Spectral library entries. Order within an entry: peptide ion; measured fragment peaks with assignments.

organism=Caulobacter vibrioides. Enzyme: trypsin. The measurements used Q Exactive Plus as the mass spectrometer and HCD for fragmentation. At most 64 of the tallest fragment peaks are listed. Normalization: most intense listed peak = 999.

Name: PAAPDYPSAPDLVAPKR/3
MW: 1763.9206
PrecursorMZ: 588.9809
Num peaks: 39
129.1024 316
136.0757 295 immonium Y
141.1021 421 a2
159.0917 353
167.0815 270 int(PS-18)
169.0973 999 b2
170.0602 65
175.1192 357 y1
185.0924 289 int(PS)
202.0830 68
205.0979 58
213.0869 917 int(PD)
229.1037 56
238.1187 81
240.1350 493 b3
270.1451 72
326.1698 124 int(PDL)
330.1460 67
353.1220 84
370.1404 221
376.1498 225 int(PDY)
383.2401 70 y3-17
387.1636 68
400.2657 374 y3
406.2099 82
419.1908 101 int(YPSA)
448.2726 394 y8^2
452.2134 85 b5
471.3040 643 y4
570.3711 358 y5
575.8301 100 y11^2
587.2809 79 a6
615.2793 446 b6
683.4583 348 y6
798.4869 248 y7
895.5350 738 y8
1053.6052 208 y10
1083.4751 80
1150.6493 278 y11
Match confidence: very high

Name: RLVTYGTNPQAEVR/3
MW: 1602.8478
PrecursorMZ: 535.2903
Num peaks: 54
115.0866 61
120.0814 49
129.0663 18
129.1021 88
136.0756 387 immonium Y
141.0656 16
147.1124 21
149.0448 28
167.0554 279
175.1191 93 y1
183.1496 25
201.1213 16 int(VT)
223.0628 24
225.0429 22
226.1185 78 int(PQ)
228.5695 17
239.0942 120
274.1873 192 y2
281.0504 36
299.0615 999
306.1078 25
325.6627 20
341.6792 99 y6-17^2
344.9774 68
350.1931 302 y6^2
359.0287 139
369.2601 31 b3
381.6749 22
390.1883 66
403.2304 24 y3
407.1978 28
415.0360 346
452.2985 57 b4-18
470.3088 116 b4
474.2660 214 y4
503.1087 75
585.2985 60 y5-17
602.3268 108 y5
605.3785 30 a5
629.3748 24
633.3717 75 b5
649.2926 29
678.3150 21
690.3951 126 b6
699.3770 391 y6
707.4221 20
747.4276 19
773.4284 88 b7-18
791.4418 74 b7
813.4160 31 y7
841.3851 28
877.4969 54
888.4667 33
905.4825 126 b8
Match confidence: very high

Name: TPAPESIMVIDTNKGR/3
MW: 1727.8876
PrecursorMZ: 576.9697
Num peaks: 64
120.0809 62
129.1024 129
136.0758 69
141.1021 431 int(PA-28)
153.1022 66
155.0818 53
167.0552 60
169.0971 343 int(PA)
171.1128 594 a2
173.1288 53 int(SI-28)
175.1191 109 y1
181.0968 66 b2-18
199.1077 999 b2
201.1228 59 int(SI)
203.1214 51
227.1019 419 int(PE)
228.3873 59
232.1406 155 y2
239.0951 197
252.1341 156 b3-18
270.1447 350 b3
285.0091 154
288.1665 144 y5^2
296.1241 171 int(PES-18)
299.0616 179
314.1333 317 int(PES)
332.1647 47 int(SIM)
345.6773 59 y6^2
355.0702 695
360.2345 148 y3
395.1928 50 int(PAPE)
399.2231 121
402.2227 253 y7^2
409.2086 151
427.2182 166 int(PESI)
474.2772 174 y4
482.2662 59
487.2554 223 y13^3
487.5911 234 y13^3+i
517.2737 147 y9^2
543.2831 48 y15^3
558.2585 130 int(PESIM)
575.2426 47
575.3263 543 y5
617.3309 307 y11^2
657.3281 157 int(PESIMV)
673.3357 56
678.3480 72 b7-18
681.8568 70 y12^2
690.3523 978 y6
696.3562 150 b7
721.8784 49 y13-17^2
730.3801 581 y13^2
745.3680 52
765.9058 61 y14^2
766.4008 170
785.4279 113 y7-18
803.4362 862 y7
809.3938 104 b8-18
827.3973 71 b8
902.5080 566 y8
1033.5432 539 y9
1146.6230 53 y10
1233.6587 183 y11
Match confidence: very high

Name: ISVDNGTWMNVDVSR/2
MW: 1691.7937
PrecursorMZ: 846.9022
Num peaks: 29
159.1128 122
173.1285 109 a2
175.1187 457 y1
183.1142 114 b2-18
185.1650 999
201.1232 180 b2
213.1591 208
262.1501 127 y2
361.2021 143
432.2348 587
476.2484 157 y4
531.3011 419
561.2504 135
689.3574 543 y6
717.3815 406
820.3944 376 y7
902.4615 164
1006.4785 558 y8
1007.4694 225
1042.5312 154
1106.5071 129
1107.5165 386 y9
1164.5391 402 y10
1165.5583 181
1214.5758 134
1278.5907 339 y11
1394.6183 179
1416.6208 376
1480.6218 424
Match confidence: very high